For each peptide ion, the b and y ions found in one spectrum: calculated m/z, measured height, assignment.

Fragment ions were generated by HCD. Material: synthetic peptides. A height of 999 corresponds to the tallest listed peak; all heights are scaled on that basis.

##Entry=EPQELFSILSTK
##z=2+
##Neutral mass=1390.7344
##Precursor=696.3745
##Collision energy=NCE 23
147.113 (40) = y1,
227.103 (18) = b2,
248.160 (92) = y2,
335.193 (410) = y3,
355.161 (11) = b3,
448.277 (292) = y4,
454.776 (6) = y8 2+,
484.204 (20) = b4,
561.361 (104) = y5,
583.327 (215) = y10 2+,
597.288 (30) = b5,
631.853 (85) = y11 2+,
648.393 (686) = y6,
744.356 (19) = b6,
795.461 (999) = y7,
831.388 (4) = b7,
944.472 (8) = b8,
1037.588 (178) = y9,
1057.556 (14) = b9,
1165.646 (57) = y10

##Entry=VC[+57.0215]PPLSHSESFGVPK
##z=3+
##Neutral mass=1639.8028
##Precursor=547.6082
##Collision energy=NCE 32
147.113 (78) = y1,
244.166 (799) = y2,
260.106 (319) = b2,
343.234 (11) = y3,
400.255 (20) = y4,
494.248 (16) = y9 2+,
537.764 (34) = y10 2+,
594.306 (26) = y11 2+,
634.356 (40) = y6,
642.833 (270) = y12 2+,
691.359 (999) = y13 2+,
763.398 (24) = y7,
771.375 (24) = y14 2+,
850.430 (41) = y8,
987.489 (21) = y9,
1074.521 (35) = y10,
1187.605 (15) = y11,
1284.658 (21) = y12,
1298.583 (7) = b12

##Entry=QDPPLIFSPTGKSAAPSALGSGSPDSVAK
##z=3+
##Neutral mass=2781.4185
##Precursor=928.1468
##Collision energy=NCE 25
147.113 (113) = y1,
218.150 (182) = y2,
244.093 (307) = b2,
317.218 (57) = y3,
341.146 (182) = b3,
404.250 (225) = y4,
438.198 (50) = b4,
551.282 (148) = b5,
616.330 (287) = y6,
636.825 (892) = y14 2+,
664.366 (301) = b6,
672.344 (122) = y15 2+,
703.362 (85) = y7,
760.384 (240) = y8,
804.425 (104) = b16 2+,
811.435 (141) = b7,
843.936 (54) = y19 2+,
894.460 (55) = y20 2+,
898.467 (72) = b8,
904.437 (939) = y10,
942.987 (414) = y21 2+,
986.503 (383) = y22 2+,
1017.521 (377) = y11,
1060.037 (555) = y23 2+,
1088.558 (255) = y12,
1116.579 (239) = y24 2+,
1175.590 (184) = y13,
1221.647 (357) = y26 2+,
1270.174 (316) = y27 2+,
1272.643 (999) = y14,
1343.680 (191) = y15,
1501.749 (89) = y17,
1510.790 (64) = b15

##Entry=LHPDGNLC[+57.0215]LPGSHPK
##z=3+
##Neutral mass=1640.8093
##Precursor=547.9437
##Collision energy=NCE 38
147.113 (85) = y1,
244.166 (341) = y2,
251.150 (447) = b2,
311.669 (205) = y6 2+,
317.651 (36) = b6 2+,
374.193 (42) = b7 2+,
381.224 (77) = y3,
448.226 (10) = y8 2+,
463.230 (34) = b4,
468.257 (47) = y4,
520.251 (42) = b5,
525.278 (196) = y5,
622.331 (999) = y6,
634.294 (563) = b6,
735.415 (108) = y7,
747.378 (257) = b7,
895.445 (50) = y8,
907.409 (119) = b8,
1020.493 (8) = b9